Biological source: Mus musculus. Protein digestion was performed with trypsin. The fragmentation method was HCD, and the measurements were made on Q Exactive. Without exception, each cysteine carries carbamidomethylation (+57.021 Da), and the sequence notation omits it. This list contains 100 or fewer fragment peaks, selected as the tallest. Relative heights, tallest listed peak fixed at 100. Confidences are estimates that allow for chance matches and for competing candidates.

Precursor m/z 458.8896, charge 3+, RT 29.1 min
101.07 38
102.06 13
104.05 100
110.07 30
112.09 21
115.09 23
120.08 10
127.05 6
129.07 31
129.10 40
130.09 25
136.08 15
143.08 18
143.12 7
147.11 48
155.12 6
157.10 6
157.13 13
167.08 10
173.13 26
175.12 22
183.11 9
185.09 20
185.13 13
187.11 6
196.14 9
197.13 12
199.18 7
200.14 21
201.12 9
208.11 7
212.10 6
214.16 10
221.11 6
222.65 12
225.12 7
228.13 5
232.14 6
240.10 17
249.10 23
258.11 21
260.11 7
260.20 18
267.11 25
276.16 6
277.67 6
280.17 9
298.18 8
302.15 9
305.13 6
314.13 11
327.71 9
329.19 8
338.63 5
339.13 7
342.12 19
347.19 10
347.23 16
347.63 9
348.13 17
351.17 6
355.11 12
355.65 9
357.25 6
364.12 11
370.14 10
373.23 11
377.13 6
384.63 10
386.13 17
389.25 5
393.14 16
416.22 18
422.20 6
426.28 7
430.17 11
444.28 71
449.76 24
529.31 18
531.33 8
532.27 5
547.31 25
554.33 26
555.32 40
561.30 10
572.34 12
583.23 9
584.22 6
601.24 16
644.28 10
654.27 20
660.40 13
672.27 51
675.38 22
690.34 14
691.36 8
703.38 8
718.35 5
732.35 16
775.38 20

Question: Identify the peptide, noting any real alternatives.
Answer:
- EHYGNAMQPSIK (prob. 0.99)

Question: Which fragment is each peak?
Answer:
101.07,imm(Q)
102.06,a1
104.05,imm(M)
110.07,imm(H)
129.10,y1-H2O
130.09,y1-NH3
136.08,imm(Y)
147.11,y1
222.65,y4(2+)
249.10,b2-H2O
260.20,y2
267.11,b2
277.67,y5-H2O(2+)
280.17,int PSI-H2O
298.18,int PSI
347.23,y3
430.17,b3
444.28,y4
554.33,y5-H2O
555.32,y5-NH3
572.34,y5
583.23,b5-H2O
601.24,b5
644.28,a6
654.27,b6-H2O
672.27,b6
703.38,y6

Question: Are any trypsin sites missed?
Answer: None were missed.

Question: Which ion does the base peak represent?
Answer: m/z 104.05 represents imm(M), namely the immonium ion of methionine.

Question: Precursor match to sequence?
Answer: The m/z calculates to 458.8872, so the error is +5.2 ppm.